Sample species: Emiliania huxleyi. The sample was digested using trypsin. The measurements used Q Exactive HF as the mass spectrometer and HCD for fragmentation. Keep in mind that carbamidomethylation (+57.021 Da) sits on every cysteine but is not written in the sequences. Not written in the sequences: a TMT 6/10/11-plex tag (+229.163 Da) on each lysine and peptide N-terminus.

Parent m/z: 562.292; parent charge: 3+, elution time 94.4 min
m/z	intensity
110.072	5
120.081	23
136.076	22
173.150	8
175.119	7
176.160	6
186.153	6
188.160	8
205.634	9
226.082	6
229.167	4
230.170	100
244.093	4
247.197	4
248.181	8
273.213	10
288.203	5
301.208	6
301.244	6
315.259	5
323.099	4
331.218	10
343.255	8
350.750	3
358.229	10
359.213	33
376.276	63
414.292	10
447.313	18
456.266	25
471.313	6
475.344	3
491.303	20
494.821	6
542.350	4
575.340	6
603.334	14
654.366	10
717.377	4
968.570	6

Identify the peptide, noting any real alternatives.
{"EPFNQDAYDK": "99%"}

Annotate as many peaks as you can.
y1 (376.276) | y2 (491.303) | y3 (654.366) | b1 (359.213) | b2 (456.266) | b3 (603.334) | b4 (717.377) | a1 (331.218) | a3 (575.340) | internal QD (244.093) | imm(F) (120.081) | imm(Y) (136.076) | intact tag (230.170)

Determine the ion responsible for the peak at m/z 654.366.
m/z 654.366 is assigned as y3, that is, the last 3 residues (YDK), charge 1+.